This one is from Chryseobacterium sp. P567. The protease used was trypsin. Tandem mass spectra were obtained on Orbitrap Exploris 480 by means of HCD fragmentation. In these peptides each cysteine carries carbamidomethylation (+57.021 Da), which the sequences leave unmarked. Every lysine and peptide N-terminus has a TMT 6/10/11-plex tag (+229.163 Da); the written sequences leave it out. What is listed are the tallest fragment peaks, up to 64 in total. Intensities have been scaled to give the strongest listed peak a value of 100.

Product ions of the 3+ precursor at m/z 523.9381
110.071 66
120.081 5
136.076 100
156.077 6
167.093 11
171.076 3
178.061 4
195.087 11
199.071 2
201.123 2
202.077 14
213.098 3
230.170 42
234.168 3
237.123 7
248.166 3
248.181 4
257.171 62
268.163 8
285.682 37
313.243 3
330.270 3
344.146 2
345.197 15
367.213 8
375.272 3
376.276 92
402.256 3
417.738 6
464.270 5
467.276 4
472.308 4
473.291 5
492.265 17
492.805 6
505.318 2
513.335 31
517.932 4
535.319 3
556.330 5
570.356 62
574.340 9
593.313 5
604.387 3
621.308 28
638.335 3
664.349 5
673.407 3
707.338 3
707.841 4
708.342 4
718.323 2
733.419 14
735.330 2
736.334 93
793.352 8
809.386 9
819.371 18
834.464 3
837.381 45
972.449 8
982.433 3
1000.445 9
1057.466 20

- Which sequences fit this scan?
  * DFEN(deam)TYGHK: 99%

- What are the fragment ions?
  110.071 -> imm H; 120.081 -> imm F; 136.076 -> imm Y; 167.093 -> int GH-28; 195.087 -> int GH; 230.170 -> intact tag; 257.171 -> y2^2+; 285.682 -> y3^2+; 345.197 -> b1; 367.213 -> y4^2+; 376.276 -> y1; 417.738 -> y5^2+; 464.270 -> a2; 492.265 -> b2; 513.335 -> y2; 517.932 -> precursor-18^3+; 570.356 -> y3; 593.313 -> a3; 621.308 -> b3; 708.342 -> a4; 718.323 -> b4-18; 733.419 -> y4; 736.334 -> b4; 809.386 -> a5; 819.371 -> b5-18; 834.464 -> y5; 837.381 -> b5; 972.449 -> a6; 982.433 -> b6-18; 1000.445 -> b6; 1057.466 -> b7